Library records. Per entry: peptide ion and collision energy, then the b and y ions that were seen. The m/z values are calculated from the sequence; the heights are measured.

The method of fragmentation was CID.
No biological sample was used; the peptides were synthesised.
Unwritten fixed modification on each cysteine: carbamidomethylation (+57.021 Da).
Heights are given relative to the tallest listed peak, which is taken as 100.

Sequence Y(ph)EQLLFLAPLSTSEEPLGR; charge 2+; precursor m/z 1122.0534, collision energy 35
373.08 = 2 [b2] | 442.28 = 7 [y4] | 501.14 = 3 [b3] | 571.32 = 3 [y5] | 614.22 = 6 [b4] | 700.36 = 1 [y6] | 727.31 = 10 [b5] | 787.39 = 4 [y7] | 874.37 = 11 [b6] | 888.44 = 4 [y8] |
975.47 = 7 [y9] | 987.46 = 18 [b7] | 1058.50 = 37 [b8] | 1088.56 = 1 [y10] | 1185.61 = 100 [y11] | 1256.65 = 47 [y12] | 1268.63 = 2 [b10] | 1369.73 = 19 [y13] | 1516.80 = 21 [y14] | 1629.88 = 4 [y15] |
1801.83 = 3 [b15]

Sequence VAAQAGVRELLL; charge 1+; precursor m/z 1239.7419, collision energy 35
370.21 = 1 [b4] | 441.25 = 3 [b5] | 498.27 = 4 [b6] | 597.34 = 6 [b7] | 643.41 = 6 [y5] | 742.48 = 3 [y6] | 753.44 = 33 [b8] | 799.50 = 9 [y7] | 870.54 = 15 [y8] | 882.48 = 24 [b9] |
995.56 = 39 [b10] | 998.60 = 5 [y9] | 1069.64 = 12 [y10] | 1108.65 = 100 [b11] | 1140.67 = 3 [y11]

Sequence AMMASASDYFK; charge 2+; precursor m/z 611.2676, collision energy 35
203.08 = 15 [b2] | 294.18 = 6 [y2] | 334.13 = 24 [b3] | 405.16 = 26 [b4] | 457.24 = 7 [y3] | 492.19 = 18 [b5] | 510.23 = 79 [y9^2] | 563.23 = 19 [b6] | 572.27 = 14 [y4] | 575.75 = 9 [y10^2] |
650.26 = 7 [b7] | 659.30 = 44 [y5] | 730.34 = 46 [y6] | 765.29 = 4 [b8] | 817.37 = 100 [y7] | 888.41 = 72 [y8] | 928.35 = 6 [b9] | 1019.45 = 80 [y9] | 1075.42 = 9 [b10]

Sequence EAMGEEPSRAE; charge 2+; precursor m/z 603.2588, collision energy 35
201.09 = 2 [b2] | 219.10 = 4 [y2] | 332.13 = 2 [b3] | 375.20 = 5 [y3] | 389.15 = 1 [b4] | 409.19 = 1 [y7^2] | 437.70 = 3 [y8^2] | 462.23 = 3 [y4] | 494.21 = 7 [b9^2] | 503.22 = 27 [y9^2] |
518.19 = 7 [b5] | 529.73 = 10 [b10^2] | 538.74 = 3 [y10^2] | 559.28 = 100 [y5] | 647.23 = 11 [b6] | 688.33 = 34 [y6] | 744.29 = 2 [b7] | 817.37 = 8 [y7] | 831.32 = 5 [b8] | 874.39 = 17 [y8] |
987.42 = 4 [b9] | 1005.43 = 3 [y9] | 1058.46 = 2 [b10]

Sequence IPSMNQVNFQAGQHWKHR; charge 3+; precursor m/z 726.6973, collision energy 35
298.18 = 5 [b3] | 312.18 = 14 [y2] | 313.68 = 2 [y4^2] | 429.22 = 2 [b4] | 440.27 = 7 [y3] | 446.24 = 2 [y6^2] | 510.27 = 7 [y8^2] | 543.26 = 9 [b5] | 574.30 = 5 [y9^2] | 626.35 = 18 [y4] |
647.83 = 14 [y10^2] | 671.32 = 9 [b6] | 704.85 = 50 [y11^2] | 754.39 = 34 [y12^2] | 763.41 = 9 [y5] | 770.39 = 5 [b7] | 776.87 = 11 [b14^2] | 818.42 = 11 [y13^2] | 869.91 = 9 [b15^2] | 875.44 = 61 [y14^2] |
884.43 = 7 [b8] | 891.47 = 5 [y6] | 933.96 = 9 [b16^2] | 940.96 = 30 [y15^2] | 948.49 = 7 [y7] | 984.47 = 100 [y16^2] | 1019.53 = 7 [y8] | 1031.50 = 2 [b9] | 1033.00 = 30 [y17^2]

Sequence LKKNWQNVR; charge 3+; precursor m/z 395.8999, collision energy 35
175.12 = 3 [y1] | 242.19 = 6 [b2] | 274.19 = 4 [y2] | 335.71 = 5 [b5^2] | 351.69 = 10 [y5^2] | 370.28 = 7 [b3] | 388.23 = 27 [y3] | 408.71 = 1 [y6^2] | 456.76 = 1 [b7^2] | 472.76 = 100 [y7^2] |
484.32 = 4 [b4] | 506.29 = 3 [b8^2] | 516.29 = 11 [y4] | 536.80 = 75 [y8^2] | 702.37 = 4 [y5] | 816.41 = 9 [y6]

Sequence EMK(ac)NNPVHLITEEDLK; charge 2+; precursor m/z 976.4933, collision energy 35
375.22 = 12 [y3] | 431.20 = 13 [b3] | 504.27 = 29 [y4] | 545.24 = 4 [b4] | 549.30 = 3 [y9^2] | 553.28 = 3 [b9^2] | 598.83 = 3 [y10^2] | 609.82 = 1 [b10^2] | 633.31 = 18 [y5] | 647.36 = 2 [y11^2] |
659.28 = 15 [b5] | 660.34 = 3 [b11^2] | 704.38 = 6 [y12^2] | 724.86 = 6 [b12^2] | 734.36 = 81 [y6] | 756.33 = 4 [b6] | 761.40 = 7 [y13^2] | 789.39 = 10 [b13^2] | 846.90 = 60 [b14^2] | 847.44 = 64 [y7] |
855.40 = 9 [b7] | 903.44 = 15 [b15^2] | 911.97 = 24 [y15^2] | 960.52 = 50 [y8] | 992.46 = 23 [b8] | 1097.58 = 60 [y9] | 1105.55 = 27 [b9] | 1196.65 = 12 [y10] | 1218.63 = 60 [b10] | 1293.70 = 100 [y11] |
1319.68 = 11 [b11] | 1407.75 = 22 [y12] | 1448.72 = 38 [b12] | 1521.79 = 17 [y13] | 1577.76 = 15 [b13] | 1691.90 = 4 [y14] | 1692.79 = 52 [b14] | 1805.87 = 10 [b15]

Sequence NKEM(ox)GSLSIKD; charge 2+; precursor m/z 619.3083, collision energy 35
243.15 = 11 [b2] | 262.14 = 31 [y2] | 372.19 = 13 [b3] | 375.22 = 7 [y3] | 462.26 = 20 [y4] | 519.22 = 9 [b4] | 552.79 = 9 [b10^2] | 562.29 = 42 [y10^2] | 575.34 = 7 [y5] | 576.24 = 5 [b5] |
662.37 = 5 [y6] | 663.28 = 5 [b6] | 719.39 = 22 [y7] | 776.36 = 18 [b7] | 863.39 = 22 [b8] | 866.43 = 29 [y8] | 976.48 = 100 [b9] | 995.47 = 58 [y9]

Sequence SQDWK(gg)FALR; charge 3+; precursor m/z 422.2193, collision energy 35
175.12 = 6 [y1] | 216.10 = 12 [b2] | 253.66 = 17 [y4^2] | 288.20 = 25 [y2] | 331.12 = 37 [b3] | 359.24 = 45 [y3] | 374.73 = 30 [y5^2] | 380.17 = 51 [b5^2] | 453.71 = 9 [b6^2] | 467.77 = 23 [y6^2] |
489.23 = 10 [b7^2] | 506.31 = 100 [y4] | 517.20 = 28 [b4] | 525.28 = 45 [y7^2] | 545.77 = 25 [b8^2] | 589.31 = 2 [y8^2] | 759.34 = 5 [b5]

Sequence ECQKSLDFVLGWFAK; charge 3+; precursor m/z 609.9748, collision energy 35
218.15 = 5 [y2] | 317.14 = 1 [b5^2] | 361.21 = 17 [y6^2] | 365.22 = 17 [y3] | 410.74 = 5 [y7^2] | 418.14 = 3 [b3] | 431.19 = 4 [b7^2] | 484.27 = 7 [y8^2] | 504.73 = 16 [b8^2] | 541.79 = 1 [y9^2] |
546.23 = 5 [b4] | 551.30 = 19 [y4] | 554.26 = 39 [b9^2] | 633.27 = 1 [b5] | 639.31 = 7 [b11^2] | 641.85 = 2 [y11^2] | 705.89 = 3 [y12^2] | 721.40 = 100 [y6] | 732.35 = 6 [b12^2] | 746.35 = 1 [b6] |
769.92 = 5 [y13^2] | 805.89 = 3 [b13^2] | 820.47 = 15 [y7] | 841.41 = 9 [b14^2] | 849.94 = 2 [y14^2] | 861.38 = 4 [b7] | 967.54 = 4 [y8] | 1008.45 = 5 [b8] | 1082.57 = 2 [y9] | 1107.51 = 5 [b9]

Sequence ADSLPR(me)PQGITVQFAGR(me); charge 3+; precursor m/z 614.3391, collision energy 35
187.07 = 2 [b2] | 246.16 = 4 [y2] | 274.10 = 6 [b3] | 296.66 = 2 [y5^2] | 317.19 = 8 [y3] | 346.20 = 2 [y6^2] | 387.19 = 10 [b4] | 396.72 = 4 [y7^2] | 464.26 = 22 [y4] | 468.75 = 2 [b9^2] |
481.77 = 2 [y9^2] | 525.29 = 18 [b10^2] | 575.81 = 11 [b11^2] | 592.32 = 33 [y5] | 594.33 = 13 [y11^2] | 625.35 = 10 [b12^2] | 654.36 = 4 [b6] | 679.39 = 2 [y12^2] | 689.38 = 22 [b13^2] | 691.39 = 10 [y6] |
727.91 = 100 [y13^2] | 762.91 = 12 [b14^2] | 784.46 = 8 [y14^2] | 792.44 = 14 [y7] | 798.43 = 8 [b15^2] | 826.94 = 1 [b16^2] | 827.97 = 37 [y15^2] | 885.49 = 1 [y16^2] | 936.49 = 1 [b9] | 1049.57 = 5 [b10] |
1150.62 = 1 [b11] | 1249.69 = 1 [b12]

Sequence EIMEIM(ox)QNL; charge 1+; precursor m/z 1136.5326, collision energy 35
374.20 = 12 [y3] | 503.22 = 36 [b4] | 521.24 = 100 [y4] | 616.30 = 26 [b5] | 634.32 = 34 [y5] | 763.37 = 93 [y6] | 891.40 = 77 [b7] | 894.41 = 65 [y7] | 1005.44 = 87 [b8] | 1007.49 = 4 [y8]

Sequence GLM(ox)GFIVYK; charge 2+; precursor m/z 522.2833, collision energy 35
171.11 = 5 [b2] | 310.18 = 17 [y2] | 318.15 = 10 [b3] | 375.17 = 3 [b4] | 409.24 = 10 [y3] | 437.23 = 100 [y7^2] | 493.77 = 7 [y8^2] | 635.32 = 5 [b6] | 669.40 = 5 [y5] | 726.42 = 53 [y6] |
734.39 = 10 [b7] | 873.45 = 34 [y7] | 897.45 = 6 [b8]